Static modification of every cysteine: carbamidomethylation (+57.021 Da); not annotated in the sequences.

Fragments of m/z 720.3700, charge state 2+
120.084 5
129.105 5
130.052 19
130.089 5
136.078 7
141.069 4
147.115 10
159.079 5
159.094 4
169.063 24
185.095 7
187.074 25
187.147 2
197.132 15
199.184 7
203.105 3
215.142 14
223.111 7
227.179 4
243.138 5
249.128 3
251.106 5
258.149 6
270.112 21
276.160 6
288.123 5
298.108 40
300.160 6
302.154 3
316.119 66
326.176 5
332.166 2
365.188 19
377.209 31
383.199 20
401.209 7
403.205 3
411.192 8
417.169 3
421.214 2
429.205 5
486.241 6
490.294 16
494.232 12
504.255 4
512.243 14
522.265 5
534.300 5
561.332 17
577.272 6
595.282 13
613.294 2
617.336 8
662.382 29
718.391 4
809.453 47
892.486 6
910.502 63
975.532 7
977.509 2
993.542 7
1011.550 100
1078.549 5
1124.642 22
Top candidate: EGEITTFTALTEK (confidence 99%)
Molecular formula: C63H102N14O24
Precursor error: +4.4 ppm
Bond coverage: 11 of 12
Protein match: Fibroblast growth factor 1 (FGF1, P05230)
Position in protein: 3-15
Annotated peaks:
120.08  immonium F
129.11  y1-H2O
130.09  y1-NH3
147.12  y1
159.08  a2
169.06  b2-H2O
185.10  internal TT-H2O
187.07  b2
187.15  internal IT-CO
197.13  internal IT-H2O
203.11  internal TT
215.14  internal IT
243.14  internal EI
249.13  internal TF
258.15  y2-H2O
276.16  y2
288.12  a3
298.11  b3-H2O
300.16  internal GEI
316.12  b3
377.21  y3
401.21  a4
411.19  b4-H2O
421.21  internal TFTA
429.21  b4
490.29  y4
512.24  b5-H2O
561.33  y5
613.29  b6-H2O
662.38  y6
809.45  y7
892.49  y8-H2O
910.50  y8
993.54  y9-H2O
1011.55  y9
1124.64  y10

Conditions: Taxon: Homo sapiens. For these spectra the fragmentation method was HCD.